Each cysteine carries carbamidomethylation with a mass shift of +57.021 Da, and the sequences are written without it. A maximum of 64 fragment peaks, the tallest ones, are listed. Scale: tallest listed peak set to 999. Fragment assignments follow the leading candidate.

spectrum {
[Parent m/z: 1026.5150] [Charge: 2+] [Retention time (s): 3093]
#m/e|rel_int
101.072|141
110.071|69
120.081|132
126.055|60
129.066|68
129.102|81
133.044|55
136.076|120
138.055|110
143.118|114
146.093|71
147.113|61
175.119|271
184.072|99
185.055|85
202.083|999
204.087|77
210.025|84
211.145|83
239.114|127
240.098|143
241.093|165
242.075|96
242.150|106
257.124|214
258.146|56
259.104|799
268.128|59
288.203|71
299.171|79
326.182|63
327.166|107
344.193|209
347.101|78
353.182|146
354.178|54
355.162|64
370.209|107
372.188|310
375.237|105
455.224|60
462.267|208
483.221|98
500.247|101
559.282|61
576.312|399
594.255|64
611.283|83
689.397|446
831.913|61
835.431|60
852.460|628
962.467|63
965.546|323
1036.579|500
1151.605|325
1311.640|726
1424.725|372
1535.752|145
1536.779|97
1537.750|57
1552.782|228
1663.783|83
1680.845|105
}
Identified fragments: y1 +R (175.119) | y2 +L (288.203) | y3 +S (375.237) | y4 +S (462.267) | y5 +N (576.312) | y6 +L (689.397) | y7 +Y (852.460) | y8 +L (965.546) | y9 +A (1036.579) | y10 +D (1151.605) | y11 +C (1311.640) | y12 +L (1424.725) | y13 +Q (1552.782) | y14 +Q (1680.845) | b2 +NS (202.083) | b3 +G (259.104) | b4 +I (372.188) | b5 +Q (500.247) | y5-NH3 (559.282) | y7-NH3 (835.431) | y13-NH3 (1535.752) | y14-H2O++ (831.913) | b2-H2O (184.072) | b2-NH3 (185.055) | b3-H2O (241.093) | b3-NH3 (242.075) | b4-H2O (354.178) | b4-NH3 (355.162) | b5-NH3 (483.221) | b6-NH3 (611.283) | a4 (344.193) | int IQ (242.150) | int QQ (257.124) | int SGI (258.146) | int GIQ (299.171) | int CDA (347.101) | int IQQ (370.209) | imm. Q (101.072) | imm. C(cam) (133.044) | imm. Y (136.076)
Plausible peptides:
  NSGIQQLCDALYLNSSLR (confidence 99%)
Mods: only the fixed ones | Formula: C86H142N26O30S | Theoretical neutral mass: 2051.0106 Da | Precursor error: +2.4 ppm | Share of listed intensity explained: 81% | Protein: Leucine-rich repeat-containing protein 34 (LRRC34, Q8IZ02) | Residues: 280-297 | Neutral mass: 2051.015 Da

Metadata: Biological source: Homo sapiens. Conditions of this sample: material: ejaculated spermatozoa. Digestion enzyme: trypsin. Frag. method: HCD.